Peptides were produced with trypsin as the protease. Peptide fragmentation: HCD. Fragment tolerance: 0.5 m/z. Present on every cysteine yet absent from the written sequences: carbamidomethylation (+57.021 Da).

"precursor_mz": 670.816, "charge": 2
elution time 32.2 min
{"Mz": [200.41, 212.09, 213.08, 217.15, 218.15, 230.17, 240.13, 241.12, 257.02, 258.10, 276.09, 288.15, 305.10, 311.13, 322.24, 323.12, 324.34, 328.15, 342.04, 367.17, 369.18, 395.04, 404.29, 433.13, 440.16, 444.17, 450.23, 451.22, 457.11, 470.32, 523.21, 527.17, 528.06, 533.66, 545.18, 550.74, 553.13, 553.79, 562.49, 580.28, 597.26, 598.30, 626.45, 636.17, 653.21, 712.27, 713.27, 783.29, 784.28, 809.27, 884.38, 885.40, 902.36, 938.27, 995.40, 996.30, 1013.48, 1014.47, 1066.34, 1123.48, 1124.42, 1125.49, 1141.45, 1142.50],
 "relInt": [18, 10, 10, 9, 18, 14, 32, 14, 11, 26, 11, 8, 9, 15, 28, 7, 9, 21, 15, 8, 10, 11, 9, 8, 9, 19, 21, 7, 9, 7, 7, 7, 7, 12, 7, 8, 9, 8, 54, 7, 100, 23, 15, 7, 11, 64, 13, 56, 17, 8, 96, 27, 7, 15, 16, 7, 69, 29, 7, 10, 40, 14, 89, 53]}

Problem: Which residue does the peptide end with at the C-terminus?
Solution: It is arginine (R).

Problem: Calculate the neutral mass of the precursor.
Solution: The expression (m/z − 1.00728) × 2 evaluates to 1339.617 Da.

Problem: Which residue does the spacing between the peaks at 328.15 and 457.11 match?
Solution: For a gap of 128.96, the match is glutamate (E), with residue mass 129.04.

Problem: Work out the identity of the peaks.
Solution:
mz,ion
305.10,y2-NH3
311.13,b3-NH3
322.24,y2
328.15,b3
433.13,y3-NH3
440.16,b4-NH3
450.23,y3
451.22,y3 iso1
457.11,b4
580.28,y4-NH3
597.26,y4
598.30,y4 iso1
712.27,y5
713.27,y5 iso1
783.29,y6
784.28,y6 iso1
884.38,y7
885.40,y7 iso1
995.40,y8-H2O
996.30,y8-H2O iso1
1013.48,y8
1014.47,y8 iso1
1123.48,y9-H2O
1124.42,y9-NH3
1125.49,y9-NH3 iso1
1141.45,y9
1142.50,y9 iso1

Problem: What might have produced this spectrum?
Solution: AQQETADFQFR - near certain, 99%

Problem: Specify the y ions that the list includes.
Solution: y2, y3, y4, y5, y6, y7, y8 and y9.

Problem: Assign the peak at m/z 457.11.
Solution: That peak, m/z 457.11, is b4: the first 4 residues (AQQE), charge 1+.